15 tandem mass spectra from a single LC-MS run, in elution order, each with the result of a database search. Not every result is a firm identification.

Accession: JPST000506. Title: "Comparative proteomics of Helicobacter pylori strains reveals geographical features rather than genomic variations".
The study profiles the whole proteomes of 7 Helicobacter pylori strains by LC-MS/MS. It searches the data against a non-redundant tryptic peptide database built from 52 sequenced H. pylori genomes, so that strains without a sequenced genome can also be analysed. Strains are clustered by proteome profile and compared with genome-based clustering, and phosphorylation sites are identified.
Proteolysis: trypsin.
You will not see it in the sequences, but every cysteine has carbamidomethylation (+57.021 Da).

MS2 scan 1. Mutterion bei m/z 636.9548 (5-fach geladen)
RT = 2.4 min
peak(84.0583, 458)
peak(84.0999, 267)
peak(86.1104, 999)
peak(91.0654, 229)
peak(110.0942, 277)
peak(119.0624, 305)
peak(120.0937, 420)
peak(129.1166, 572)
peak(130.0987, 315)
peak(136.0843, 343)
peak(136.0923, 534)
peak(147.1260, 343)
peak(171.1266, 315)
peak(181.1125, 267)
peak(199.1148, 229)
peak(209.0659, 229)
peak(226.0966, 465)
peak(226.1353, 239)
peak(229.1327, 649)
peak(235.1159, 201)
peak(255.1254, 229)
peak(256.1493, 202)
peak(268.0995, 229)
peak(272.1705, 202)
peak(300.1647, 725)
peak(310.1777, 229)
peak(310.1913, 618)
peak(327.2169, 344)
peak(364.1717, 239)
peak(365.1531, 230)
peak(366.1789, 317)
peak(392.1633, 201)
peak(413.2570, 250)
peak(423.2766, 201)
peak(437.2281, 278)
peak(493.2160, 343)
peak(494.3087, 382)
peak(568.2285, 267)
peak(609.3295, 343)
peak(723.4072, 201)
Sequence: no confident match

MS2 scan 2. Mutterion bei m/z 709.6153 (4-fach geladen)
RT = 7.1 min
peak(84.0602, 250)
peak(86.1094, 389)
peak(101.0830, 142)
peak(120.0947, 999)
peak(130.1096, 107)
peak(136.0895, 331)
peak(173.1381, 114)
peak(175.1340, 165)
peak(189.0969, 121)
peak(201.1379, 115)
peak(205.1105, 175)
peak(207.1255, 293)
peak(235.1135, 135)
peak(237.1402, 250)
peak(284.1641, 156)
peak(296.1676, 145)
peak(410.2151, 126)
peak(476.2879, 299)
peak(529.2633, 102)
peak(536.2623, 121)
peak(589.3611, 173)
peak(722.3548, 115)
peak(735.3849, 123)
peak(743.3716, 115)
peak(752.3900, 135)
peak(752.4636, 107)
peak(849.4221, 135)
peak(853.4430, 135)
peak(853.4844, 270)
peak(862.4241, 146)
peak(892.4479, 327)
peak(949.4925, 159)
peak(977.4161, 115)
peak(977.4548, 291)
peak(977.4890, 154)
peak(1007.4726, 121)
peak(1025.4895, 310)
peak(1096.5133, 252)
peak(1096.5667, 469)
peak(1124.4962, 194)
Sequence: SFGSRSLNAGFFGGIQLAGDTYISTLR
Estimated probability: 90%
Chemical formula: C127H195N35O39
Peak assignments: 1096.5667 (y10) | 136.0895 (y2-NH3++) | 476.2879 (y4) | 853.4844 (y7) | 589.3611 (y5) | 949.4925 (y18-H2O++) | 977.4890 (b10) | 849.4221 (b8) | 235.1135 (b2) | 735.3849 (b7)

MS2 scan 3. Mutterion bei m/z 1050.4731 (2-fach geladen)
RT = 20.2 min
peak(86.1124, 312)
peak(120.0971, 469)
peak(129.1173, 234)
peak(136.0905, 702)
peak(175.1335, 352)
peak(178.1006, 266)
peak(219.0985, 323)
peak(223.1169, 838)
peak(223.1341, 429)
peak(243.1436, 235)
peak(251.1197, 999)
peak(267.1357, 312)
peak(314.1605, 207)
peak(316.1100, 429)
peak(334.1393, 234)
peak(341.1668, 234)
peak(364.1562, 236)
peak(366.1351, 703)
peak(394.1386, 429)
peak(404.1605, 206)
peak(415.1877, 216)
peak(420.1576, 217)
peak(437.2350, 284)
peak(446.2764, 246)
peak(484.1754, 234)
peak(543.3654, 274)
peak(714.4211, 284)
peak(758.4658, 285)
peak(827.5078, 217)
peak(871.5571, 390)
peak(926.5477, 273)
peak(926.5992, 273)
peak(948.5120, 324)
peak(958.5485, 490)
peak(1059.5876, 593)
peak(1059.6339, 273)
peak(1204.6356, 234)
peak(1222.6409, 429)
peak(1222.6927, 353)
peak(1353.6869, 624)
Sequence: SYDMSYMYTSLQAISAIR
Estimated probability: 90%
Chemical formula: C92H142N22O30S2
Peak assignments: 223.1169 (a2) | 366.1351 (b3) | 871.5571 (y8) | 1222.6927 (y11) | 758.4658 (y7) | 1059.6339 (y10) | 446.2764 (y4) | 129.1173 (Imm-R)

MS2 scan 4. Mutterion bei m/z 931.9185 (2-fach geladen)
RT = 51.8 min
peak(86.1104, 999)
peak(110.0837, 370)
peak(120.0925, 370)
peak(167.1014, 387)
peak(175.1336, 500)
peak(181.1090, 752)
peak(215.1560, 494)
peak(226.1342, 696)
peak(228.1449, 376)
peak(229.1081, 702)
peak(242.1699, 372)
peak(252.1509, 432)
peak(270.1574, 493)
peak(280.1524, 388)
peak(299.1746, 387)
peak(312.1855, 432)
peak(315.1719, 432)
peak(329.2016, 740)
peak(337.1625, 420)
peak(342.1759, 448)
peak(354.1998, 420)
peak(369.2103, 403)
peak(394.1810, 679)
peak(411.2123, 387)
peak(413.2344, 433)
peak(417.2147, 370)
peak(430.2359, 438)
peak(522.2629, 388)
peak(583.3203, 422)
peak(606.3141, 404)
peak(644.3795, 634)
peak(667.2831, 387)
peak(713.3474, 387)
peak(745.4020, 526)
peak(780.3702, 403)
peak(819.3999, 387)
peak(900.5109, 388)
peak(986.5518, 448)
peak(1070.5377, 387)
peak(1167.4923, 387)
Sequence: unidentified

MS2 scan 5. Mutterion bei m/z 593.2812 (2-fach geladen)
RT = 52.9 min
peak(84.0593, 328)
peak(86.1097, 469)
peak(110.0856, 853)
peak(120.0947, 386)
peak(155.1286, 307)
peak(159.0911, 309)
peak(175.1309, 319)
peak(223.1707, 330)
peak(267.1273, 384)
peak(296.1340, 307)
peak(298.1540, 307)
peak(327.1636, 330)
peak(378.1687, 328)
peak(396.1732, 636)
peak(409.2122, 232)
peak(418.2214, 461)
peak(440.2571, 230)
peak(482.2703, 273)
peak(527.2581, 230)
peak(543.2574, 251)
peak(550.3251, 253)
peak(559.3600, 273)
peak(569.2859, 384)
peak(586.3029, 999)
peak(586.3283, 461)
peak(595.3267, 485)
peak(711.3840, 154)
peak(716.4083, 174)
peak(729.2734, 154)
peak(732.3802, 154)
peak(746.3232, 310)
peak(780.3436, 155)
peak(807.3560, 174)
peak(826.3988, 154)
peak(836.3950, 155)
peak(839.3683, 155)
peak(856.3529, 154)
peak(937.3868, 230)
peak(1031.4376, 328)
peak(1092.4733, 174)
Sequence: no peptide assigned

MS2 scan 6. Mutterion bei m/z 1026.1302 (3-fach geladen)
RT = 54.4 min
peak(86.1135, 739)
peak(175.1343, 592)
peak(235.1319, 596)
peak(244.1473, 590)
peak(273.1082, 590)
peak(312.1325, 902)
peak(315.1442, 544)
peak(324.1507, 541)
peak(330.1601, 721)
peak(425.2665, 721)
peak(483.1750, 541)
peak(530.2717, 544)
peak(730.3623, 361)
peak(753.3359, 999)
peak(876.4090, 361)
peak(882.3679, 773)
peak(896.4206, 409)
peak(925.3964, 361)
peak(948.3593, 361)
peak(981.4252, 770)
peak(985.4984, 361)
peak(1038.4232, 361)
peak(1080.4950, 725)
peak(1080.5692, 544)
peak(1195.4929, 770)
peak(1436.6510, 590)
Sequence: unidentified

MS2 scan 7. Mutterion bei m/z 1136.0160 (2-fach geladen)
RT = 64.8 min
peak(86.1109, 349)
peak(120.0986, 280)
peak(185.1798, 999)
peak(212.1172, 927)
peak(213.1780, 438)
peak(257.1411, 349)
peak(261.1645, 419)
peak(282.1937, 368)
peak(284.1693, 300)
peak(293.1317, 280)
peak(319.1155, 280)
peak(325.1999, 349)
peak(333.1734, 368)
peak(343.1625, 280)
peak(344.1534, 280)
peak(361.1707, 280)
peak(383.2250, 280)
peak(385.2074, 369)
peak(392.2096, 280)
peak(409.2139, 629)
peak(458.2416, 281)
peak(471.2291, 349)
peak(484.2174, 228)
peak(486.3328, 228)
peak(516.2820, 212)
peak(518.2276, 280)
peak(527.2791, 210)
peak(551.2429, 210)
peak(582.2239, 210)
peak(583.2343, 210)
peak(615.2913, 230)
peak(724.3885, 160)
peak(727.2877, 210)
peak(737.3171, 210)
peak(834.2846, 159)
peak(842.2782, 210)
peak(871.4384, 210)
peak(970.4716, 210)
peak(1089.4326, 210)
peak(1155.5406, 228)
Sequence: unknown

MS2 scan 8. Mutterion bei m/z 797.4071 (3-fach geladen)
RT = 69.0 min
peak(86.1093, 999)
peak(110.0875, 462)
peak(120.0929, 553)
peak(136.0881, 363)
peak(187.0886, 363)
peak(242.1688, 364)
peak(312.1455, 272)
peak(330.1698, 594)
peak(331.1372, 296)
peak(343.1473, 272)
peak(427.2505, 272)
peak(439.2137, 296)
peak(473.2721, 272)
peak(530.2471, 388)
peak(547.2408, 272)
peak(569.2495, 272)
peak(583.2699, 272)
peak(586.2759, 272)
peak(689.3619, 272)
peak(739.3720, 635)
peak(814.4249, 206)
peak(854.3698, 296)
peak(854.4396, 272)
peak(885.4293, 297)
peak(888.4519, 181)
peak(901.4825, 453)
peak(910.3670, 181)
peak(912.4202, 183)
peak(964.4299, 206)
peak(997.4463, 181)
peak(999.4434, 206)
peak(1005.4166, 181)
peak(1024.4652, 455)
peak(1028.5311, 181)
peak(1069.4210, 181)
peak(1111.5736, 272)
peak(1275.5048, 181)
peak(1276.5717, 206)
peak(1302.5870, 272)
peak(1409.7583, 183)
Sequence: [Acetyl]-KATFQVPSITCSHCVDKIEK
Estimated probability: 55%
Close rivals: other, probability 45%
Peak assignments: 1024.4652 (y17++) | 901.4825 (b8) | 814.4249 (b7) | 1028.5311 (y8)

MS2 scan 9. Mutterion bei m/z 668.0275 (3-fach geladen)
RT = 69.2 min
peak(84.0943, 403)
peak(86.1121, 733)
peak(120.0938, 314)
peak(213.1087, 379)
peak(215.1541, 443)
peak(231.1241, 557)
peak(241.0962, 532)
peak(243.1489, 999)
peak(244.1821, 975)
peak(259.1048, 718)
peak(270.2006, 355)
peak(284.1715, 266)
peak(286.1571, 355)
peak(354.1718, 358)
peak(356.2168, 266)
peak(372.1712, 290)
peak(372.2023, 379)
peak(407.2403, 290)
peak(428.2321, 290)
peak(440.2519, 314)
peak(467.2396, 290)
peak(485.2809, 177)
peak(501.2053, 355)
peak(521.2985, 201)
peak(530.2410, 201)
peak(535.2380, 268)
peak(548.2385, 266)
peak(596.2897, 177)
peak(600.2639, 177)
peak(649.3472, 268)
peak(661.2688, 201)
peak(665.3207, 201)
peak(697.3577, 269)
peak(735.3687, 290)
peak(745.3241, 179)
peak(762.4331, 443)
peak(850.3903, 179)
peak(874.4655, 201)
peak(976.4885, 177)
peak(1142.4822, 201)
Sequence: unidentified

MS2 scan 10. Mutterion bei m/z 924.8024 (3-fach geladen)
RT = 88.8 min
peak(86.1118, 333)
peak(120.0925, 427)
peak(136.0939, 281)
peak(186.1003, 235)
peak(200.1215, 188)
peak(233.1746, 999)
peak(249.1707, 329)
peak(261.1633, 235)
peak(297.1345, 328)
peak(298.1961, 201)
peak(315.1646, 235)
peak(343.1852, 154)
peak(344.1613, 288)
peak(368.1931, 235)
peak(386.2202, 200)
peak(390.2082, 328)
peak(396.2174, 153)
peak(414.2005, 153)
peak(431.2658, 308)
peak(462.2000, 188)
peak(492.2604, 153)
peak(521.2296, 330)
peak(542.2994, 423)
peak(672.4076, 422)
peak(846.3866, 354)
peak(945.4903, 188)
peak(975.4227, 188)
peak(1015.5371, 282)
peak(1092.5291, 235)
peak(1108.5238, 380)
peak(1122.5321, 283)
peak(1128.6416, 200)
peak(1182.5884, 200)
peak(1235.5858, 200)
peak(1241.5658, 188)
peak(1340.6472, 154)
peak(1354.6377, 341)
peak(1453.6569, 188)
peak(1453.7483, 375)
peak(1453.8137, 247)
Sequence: LFEFGEQLRDFVYIEDVIQANVK
Estimated probability: 90%
Chemical formula: C129H194N30O38
Peak assignments: 233.1746 (a2) | 542.2994 (y5-NH3) | 672.4076 (y6) | 521.2296 (int(YIED)) | 390.2082 (b3) | 431.2658 (y4) | 1015.5371 (y9) | 261.1633 (b2) | 1128.6416 (y10) | 1235.5858 (b10) | 462.2000 (int(FGEQ))

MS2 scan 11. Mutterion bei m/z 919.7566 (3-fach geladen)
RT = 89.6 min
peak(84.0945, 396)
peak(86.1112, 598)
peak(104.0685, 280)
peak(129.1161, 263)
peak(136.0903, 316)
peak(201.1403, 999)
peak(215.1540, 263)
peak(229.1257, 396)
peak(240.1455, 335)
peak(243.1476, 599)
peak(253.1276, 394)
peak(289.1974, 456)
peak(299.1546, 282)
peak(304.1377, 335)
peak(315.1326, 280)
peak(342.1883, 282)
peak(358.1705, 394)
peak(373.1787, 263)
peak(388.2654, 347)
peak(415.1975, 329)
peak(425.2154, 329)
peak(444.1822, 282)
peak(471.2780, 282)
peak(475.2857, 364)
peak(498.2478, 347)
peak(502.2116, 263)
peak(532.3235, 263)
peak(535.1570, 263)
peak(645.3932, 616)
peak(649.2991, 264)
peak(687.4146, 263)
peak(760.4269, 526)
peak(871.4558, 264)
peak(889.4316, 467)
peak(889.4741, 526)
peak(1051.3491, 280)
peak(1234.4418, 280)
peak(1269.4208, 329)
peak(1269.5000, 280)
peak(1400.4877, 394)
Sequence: AAGTSFCMNEAEMIELIEDIGSVAAK
Estimated probability: 90%
Chemical formula: C116H189N29O42S3
Peak assignments: 645.3932 (y7) | 760.4269 (y8) | 889.4741 (y9) | 289.1974 (y3) | 358.1705 (int(IED)) | 1400.4877 (b13) | 475.2857 (y5) | 388.2654 (y4) | 444.1822 (int(NEAE)) | 315.1326 (int(NEA)) | 1269.5000 (b12) | 871.4558 (y9-H2O) | 373.1787 (int(DIGS)) | 532.3235 (y6)

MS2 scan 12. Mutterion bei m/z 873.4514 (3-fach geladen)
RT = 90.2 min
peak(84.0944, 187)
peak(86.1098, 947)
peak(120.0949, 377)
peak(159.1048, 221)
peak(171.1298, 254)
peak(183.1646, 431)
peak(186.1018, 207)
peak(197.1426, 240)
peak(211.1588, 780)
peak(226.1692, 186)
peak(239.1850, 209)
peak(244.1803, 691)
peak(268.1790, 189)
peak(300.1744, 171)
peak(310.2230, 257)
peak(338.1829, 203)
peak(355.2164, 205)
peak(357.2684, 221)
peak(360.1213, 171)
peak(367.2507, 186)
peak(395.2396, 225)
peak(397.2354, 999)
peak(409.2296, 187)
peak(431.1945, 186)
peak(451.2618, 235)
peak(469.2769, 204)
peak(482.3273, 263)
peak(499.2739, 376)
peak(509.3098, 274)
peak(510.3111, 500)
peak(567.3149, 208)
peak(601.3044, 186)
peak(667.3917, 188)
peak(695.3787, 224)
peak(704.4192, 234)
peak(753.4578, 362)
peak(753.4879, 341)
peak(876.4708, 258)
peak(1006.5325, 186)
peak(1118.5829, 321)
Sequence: LGMELGLFSFDDEIGAGLPLWLPK
Estimated probability: 60%
Close rivals: other, probability 40%
Peak assignments: 753.4578 (y6) | 431.1945 (b4) | 601.3044 (b6)

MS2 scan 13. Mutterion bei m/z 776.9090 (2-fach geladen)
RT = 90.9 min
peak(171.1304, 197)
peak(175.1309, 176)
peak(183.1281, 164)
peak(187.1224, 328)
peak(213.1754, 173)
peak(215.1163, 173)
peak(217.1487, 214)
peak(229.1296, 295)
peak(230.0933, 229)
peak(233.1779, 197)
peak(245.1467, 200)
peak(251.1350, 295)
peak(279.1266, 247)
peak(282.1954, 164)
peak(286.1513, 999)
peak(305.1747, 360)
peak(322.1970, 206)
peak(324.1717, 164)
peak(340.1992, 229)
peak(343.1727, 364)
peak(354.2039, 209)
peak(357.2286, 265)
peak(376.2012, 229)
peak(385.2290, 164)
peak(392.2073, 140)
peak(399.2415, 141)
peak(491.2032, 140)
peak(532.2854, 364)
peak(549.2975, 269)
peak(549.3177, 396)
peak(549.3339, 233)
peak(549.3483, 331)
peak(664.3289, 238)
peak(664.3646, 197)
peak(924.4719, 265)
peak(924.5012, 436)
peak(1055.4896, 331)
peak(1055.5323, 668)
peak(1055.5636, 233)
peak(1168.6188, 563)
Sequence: GLDVLMFIDNIFR
Estimated probability: 99%
Chemical formula: C72H113N17O19S
Protein match: ATP synthase subunit beta (atpD, P55988)
Taxon: Helicobacter pylori
Peak assignments: 1055.5323 (y8) | 1168.6188 (y9) | 924.5012 (y7) | 549.3177 (y4) | 532.2854 (y4-NH3) | 664.3289 (y5) | 322.1970 (y2) | 392.2073 (int(LMF))

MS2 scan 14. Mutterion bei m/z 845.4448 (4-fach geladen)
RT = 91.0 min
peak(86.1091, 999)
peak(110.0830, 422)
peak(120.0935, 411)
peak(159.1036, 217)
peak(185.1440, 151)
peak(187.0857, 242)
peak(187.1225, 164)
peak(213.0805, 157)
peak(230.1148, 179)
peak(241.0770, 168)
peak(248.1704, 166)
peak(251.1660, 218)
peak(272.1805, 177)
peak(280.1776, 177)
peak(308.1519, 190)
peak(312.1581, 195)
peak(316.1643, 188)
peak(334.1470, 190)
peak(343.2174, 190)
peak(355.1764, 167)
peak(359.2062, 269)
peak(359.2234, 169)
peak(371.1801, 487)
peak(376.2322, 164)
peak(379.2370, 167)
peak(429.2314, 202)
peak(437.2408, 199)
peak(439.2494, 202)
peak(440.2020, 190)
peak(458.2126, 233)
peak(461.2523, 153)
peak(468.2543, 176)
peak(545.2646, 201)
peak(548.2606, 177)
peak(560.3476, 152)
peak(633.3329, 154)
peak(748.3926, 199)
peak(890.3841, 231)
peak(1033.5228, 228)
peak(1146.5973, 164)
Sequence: CPISVGEFIIEWIHITHSIIDSSALAIQTK
Estimated probability: 90%
Chemical formula: C154H244N38O45S
Protein match: Ribonuclease J (rnj, P56185)
Taxon: Helicobacter pylori
Peak assignments: 371.1801 (b3) | 359.2062 (y3-NH3) | 458.2126 (b4) | 890.3841 (b8) | 1033.5228 (y10) | 437.2408 (int(WIH)) | 440.2020 (b4-H2O) | 334.1470 (int(GEF)) | 248.1704 (y2) | 376.2322 (y3) | 1146.5973 (y11) | 560.3476 (y5)

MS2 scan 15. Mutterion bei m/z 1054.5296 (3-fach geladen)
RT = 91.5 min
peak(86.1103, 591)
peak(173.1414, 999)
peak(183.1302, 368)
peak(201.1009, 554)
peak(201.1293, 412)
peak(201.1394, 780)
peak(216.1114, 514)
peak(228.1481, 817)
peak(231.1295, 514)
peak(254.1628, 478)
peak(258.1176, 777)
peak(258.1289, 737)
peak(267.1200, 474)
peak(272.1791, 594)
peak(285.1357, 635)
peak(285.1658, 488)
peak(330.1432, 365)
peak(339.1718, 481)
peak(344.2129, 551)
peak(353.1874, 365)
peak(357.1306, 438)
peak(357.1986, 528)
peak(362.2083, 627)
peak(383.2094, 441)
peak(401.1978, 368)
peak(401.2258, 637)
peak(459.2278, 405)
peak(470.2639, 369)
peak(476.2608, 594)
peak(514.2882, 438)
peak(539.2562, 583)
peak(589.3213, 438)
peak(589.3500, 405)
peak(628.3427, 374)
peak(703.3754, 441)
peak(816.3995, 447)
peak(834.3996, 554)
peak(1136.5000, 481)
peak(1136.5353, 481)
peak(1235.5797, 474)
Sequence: SLAEINSTIMVIVQEINAVSSQMNLNSQK
Estimated probability: 90%
Chemical formula: C133H229N37O47S2
Peak assignments: 362.2083 (y3) | 476.2608 (y4) | 834.3996 (y7) | 1136.5353 (y10) | 1235.5797 (y11) | 816.3995 (b8) | 703.3754 (y6) | 514.2882 (b5) | 589.3213 (y5) | 201.1293 (b2) | 459.2278 (y4-NH3) | 628.3427 (b6) | 470.2639 (int(IVQE)) | 401.1978 (b4) | 330.1432 (int(NSQ))